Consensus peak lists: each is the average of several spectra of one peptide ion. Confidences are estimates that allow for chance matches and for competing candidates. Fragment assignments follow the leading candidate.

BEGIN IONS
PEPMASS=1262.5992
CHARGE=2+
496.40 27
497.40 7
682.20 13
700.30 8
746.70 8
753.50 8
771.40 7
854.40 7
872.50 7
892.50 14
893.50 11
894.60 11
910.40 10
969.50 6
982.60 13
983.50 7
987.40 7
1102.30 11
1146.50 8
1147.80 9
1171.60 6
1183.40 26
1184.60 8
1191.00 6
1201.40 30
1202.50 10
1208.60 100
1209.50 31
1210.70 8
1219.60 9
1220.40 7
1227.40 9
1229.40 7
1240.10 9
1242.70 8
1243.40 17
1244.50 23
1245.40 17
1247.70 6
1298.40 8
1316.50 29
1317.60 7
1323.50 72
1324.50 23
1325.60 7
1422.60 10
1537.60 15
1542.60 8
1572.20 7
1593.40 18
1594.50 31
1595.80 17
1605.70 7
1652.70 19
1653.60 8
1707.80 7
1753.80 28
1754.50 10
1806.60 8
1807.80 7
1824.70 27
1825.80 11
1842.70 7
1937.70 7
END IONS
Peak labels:
- 496.40: y3
- 682.20: y5
- 982.60: y8
- 1208.60: y10
- 1323.50: y11
- 1422.60: y12
- 1537.60: y13
- 1652.70: y14
- 1753.80: y15
- 1824.70: y16
- 1937.70: y17
- 700.30: b6
- 771.40: b7
- 872.50: b8
- 987.40: b9
- 1102.30: b10
- 1201.40: b11
- 1316.50: b12
- 1542.60: b14
- 1842.70: b17
- 1806.60: y16-H2O
- 753.50: b7-H2O
- 854.40: b8-H2O
- 1183.40: b11-H2O
- 1298.40: b12-H2O
- 497.40: y3 isotope
- 983.50: y8 isotope
- 1184.60: b11-H2O isotope
- 1202.50: b11 isotope
- 1209.50: y10 isotope
- 1317.60: b12 isotope
- 1324.50: y11 isotope
- 1653.60: y14 isotope
Sequence: LVC(cam)LTLATDDVDPEGNESVWYK - 99%
Elemental formula: C111H170N26O39S | Share of listed intensity explained: 64% | Cleavages seen: 11 of 21 | From protein: Dimethylglycine dehydrogenase, mitochondrial (Dmgdh, Q63342) | Residues: 765-786 | Protein's organism: Rattus norvegicus

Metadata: This sample is of Rattus norvegicus origin. The technique used to fragment the peptides was CID. Fragment masses are of low resolution, good to about 0.5 m/z.